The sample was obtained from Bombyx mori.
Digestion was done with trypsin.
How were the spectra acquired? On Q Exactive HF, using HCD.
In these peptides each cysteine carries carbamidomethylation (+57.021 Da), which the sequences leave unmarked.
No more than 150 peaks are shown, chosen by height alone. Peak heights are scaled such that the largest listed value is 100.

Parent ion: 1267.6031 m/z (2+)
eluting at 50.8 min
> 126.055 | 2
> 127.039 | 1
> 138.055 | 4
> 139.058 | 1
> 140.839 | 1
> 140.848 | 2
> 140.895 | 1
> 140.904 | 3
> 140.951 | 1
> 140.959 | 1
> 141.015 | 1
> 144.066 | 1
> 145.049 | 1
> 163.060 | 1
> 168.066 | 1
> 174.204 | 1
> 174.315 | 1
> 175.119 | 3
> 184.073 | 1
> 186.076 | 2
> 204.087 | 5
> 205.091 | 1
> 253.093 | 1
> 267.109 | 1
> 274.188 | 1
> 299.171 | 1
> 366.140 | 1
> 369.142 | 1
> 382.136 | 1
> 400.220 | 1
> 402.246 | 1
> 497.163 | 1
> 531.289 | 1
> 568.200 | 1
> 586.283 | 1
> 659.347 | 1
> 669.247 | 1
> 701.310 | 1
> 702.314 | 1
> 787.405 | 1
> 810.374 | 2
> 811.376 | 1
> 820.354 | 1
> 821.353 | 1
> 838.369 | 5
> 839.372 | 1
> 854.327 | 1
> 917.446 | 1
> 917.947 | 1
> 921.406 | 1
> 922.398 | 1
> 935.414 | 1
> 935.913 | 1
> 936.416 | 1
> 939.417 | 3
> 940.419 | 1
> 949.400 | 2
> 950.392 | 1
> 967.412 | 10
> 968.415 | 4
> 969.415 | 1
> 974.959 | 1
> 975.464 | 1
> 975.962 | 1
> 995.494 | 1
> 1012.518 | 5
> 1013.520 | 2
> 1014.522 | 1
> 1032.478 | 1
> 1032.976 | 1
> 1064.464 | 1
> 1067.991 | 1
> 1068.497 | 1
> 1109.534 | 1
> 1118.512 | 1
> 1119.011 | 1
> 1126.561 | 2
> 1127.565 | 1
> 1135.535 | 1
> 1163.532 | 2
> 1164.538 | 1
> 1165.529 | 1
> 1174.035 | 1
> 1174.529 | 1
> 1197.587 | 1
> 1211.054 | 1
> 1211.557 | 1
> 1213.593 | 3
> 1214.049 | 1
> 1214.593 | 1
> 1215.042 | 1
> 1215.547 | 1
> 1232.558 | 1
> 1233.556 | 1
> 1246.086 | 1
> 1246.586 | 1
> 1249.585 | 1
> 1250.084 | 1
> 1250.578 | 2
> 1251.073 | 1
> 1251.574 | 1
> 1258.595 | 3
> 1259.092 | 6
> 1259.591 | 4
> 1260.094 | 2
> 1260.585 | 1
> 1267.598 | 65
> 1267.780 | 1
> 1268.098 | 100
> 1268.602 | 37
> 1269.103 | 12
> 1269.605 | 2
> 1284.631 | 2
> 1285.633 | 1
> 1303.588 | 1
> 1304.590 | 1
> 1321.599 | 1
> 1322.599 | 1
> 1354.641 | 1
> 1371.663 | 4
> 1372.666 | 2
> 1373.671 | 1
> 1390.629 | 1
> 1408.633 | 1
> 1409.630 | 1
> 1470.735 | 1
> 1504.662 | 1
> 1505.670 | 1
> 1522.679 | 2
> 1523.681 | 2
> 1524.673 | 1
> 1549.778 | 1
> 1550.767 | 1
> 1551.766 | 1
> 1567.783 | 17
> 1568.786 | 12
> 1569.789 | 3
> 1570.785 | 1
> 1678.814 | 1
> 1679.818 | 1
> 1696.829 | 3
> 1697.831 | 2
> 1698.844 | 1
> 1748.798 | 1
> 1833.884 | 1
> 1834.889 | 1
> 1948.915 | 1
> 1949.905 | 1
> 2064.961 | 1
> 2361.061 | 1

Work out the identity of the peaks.
175.119 -> y1 +R, 274.188 -> y2 +V, 402.246 -> y3 +Q, 531.289 -> y4 +E, 659.347 -> y5 +Q, 787.405 -> y6 +Q, 1012.518 -> y8 +PQ, 1126.561 -> y9 +N, 1213.593 -> y10 +S, 1284.631 -> y11 +A, 1371.663 -> y12 +S, 1470.735 -> y13 +V, 1567.783 -> y14 +P, 1696.829 -> y15 +E, 1833.884 -> y16 +H, 917.446 -> y16^2, 1948.915 -> y17 +D, 974.959 -> y17^2, 1032.478 -> y18^2 +D, 1067.991 -> y19^2 +A, 1118.512 -> y20^2 +T, 1211.054 -> y22^2 +GQ, 299.171 -> b3 +LGQ, 400.220 -> b4 +T, 586.283 -> b6 +AD, 701.310 -> b7 +D, 838.369 -> b8 +H, 967.412 -> b9 +E, 1064.464 -> b10 +P, 1163.532 -> b11 +V, 1321.599 -> b13 +SA, 1408.633 -> b14 +S, 1522.679 -> b15 +N, 810.374 -> b16^2 +P, 995.494 -> y8-17, 1109.534 -> y9-17, 1354.641 -> y12-17, 1549.778 -> y14-18, 1550.767 -> y14-17, 1678.814 -> y15-18, 1174.035 -> y21-17^2, 820.354 -> b8-18, 949.400 -> b9-18, 950.392 -> b9-17, 1232.558 -> b12-18, 1303.588 -> b13-18, 1390.629 -> b14-18, 1504.662 -> b15-18, 939.417 -> a9, 1135.535 -> a11, 1258.595 -> precursor-18^2, 1259.092 -> precursor-17^2, 1267.598 -> precursor^2, 253.093 -> int. DH, 267.109 -> int. HE, 382.136 -> int. DHE, 497.163 -> int. DDHE, 702.314 -> b7 isotope, 821.353 -> b8-18 isotope, 839.372 -> b8 isotope, 917.947 -> y16^2 isotope, 940.419 -> a9 isotope, 968.415 -> b9 isotope, 969.415 -> b9 2nd isotope, 975.464 -> y17^2 isotope, 975.962 -> y17^2 2nd isotope, 1013.520 -> y8 isotope, 1014.522 -> y8 2nd isotope, 1032.976 -> y18^2 isotope, 1068.497 -> y19^2 isotope, 1119.011 -> y20^2 isotope, 1127.565 -> y9 isotope, 1164.538 -> b11 isotope, 1174.529 -> y21-17^2 isotope, 1211.557 -> y22^2 isotope, 1214.593 -> y10 isotope, 1233.556 -> b12-18 isotope, 1259.591 -> precursor-17^2 isotope, 1260.094 -> precursor-17^2 2nd isotope, 1260.585 -> precursor-17^2 3rd isotope, 1268.098 -> precursor^2 isotope, 1268.602 -> precursor^2 2nd isotope, 1269.103 -> precursor^2 3rd isotope, 1285.633 -> y11 isotope, 1304.590 -> b13-18 isotope, 1322.599 -> b13 isotope, 1372.666 -> y12 isotope, 1373.671 -> y12 2nd isotope, 1409.630 -> b14 isotope, 1505.670 -> b15-18 isotope, 1523.681 -> b15 isotope, 1524.673 -> b15 2nd isotope, 1551.766 -> y14-17 isotope, 1568.786 -> y14 isotope, 1569.789 -> y14 2nd isotope, 1570.785 -> y14 3rd isotope, 1679.818 -> y15-18 isotope, 1697.831 -> y15 isotope, 1698.844 -> y15 2nd isotope, 1834.889 -> y16 isotope, 1949.905 -> y17 isotope

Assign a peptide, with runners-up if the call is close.
LGQTADDHEPVSASNPQQQEQVR
Confidence in the match: 0.99
Other possibilities: n/a

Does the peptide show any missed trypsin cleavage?
No missed sites.

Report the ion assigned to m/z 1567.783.
The peak at m/z 1567.783 is assigned to y14, which represents the last 14 residues (PVSASNPQQQEQVR), charge 1+.

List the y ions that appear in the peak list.
y1, y2, y3, y4, y5, y6, y8, y9, y10, y11, y12, y13, y14, y15, y16, y17, y18, y19, y20 and y22.